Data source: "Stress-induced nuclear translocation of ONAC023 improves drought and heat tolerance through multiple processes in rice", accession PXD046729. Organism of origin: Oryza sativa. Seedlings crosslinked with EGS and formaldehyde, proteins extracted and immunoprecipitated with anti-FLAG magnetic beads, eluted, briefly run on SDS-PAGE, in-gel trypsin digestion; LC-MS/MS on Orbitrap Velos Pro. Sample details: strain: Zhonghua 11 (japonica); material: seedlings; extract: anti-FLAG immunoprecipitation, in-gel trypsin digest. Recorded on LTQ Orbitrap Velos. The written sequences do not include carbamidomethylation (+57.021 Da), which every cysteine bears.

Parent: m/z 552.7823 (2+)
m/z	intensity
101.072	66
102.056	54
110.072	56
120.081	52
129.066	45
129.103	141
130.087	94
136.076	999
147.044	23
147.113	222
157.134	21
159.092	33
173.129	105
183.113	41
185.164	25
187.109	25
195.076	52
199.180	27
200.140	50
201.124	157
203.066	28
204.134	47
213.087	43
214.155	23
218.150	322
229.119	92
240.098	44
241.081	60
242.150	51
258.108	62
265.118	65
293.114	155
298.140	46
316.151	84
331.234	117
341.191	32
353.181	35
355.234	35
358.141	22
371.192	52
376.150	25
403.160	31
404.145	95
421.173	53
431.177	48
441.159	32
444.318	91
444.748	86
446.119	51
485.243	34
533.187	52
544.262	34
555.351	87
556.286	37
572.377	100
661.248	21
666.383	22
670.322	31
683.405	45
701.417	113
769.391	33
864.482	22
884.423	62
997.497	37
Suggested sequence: KT[Phospho]T[Phospho]K[Acetyl]ILAK (0.55); alternatively K[Acetyl]T[Phospho]T[Phospho]KILAK (0.45)
Same sequence; the site is what is uncertain.
Fragment assignments, assuming the first: 147.11 [y1], 218.15 [y2], 331.23 [y3], 444.32 [y4], 129.10 [y1-H2O], 130.09 [y1-NH3], 200.14 [y2-H2O], 201.12 [y2-NH3], 544.26 [parent-NH3^2+]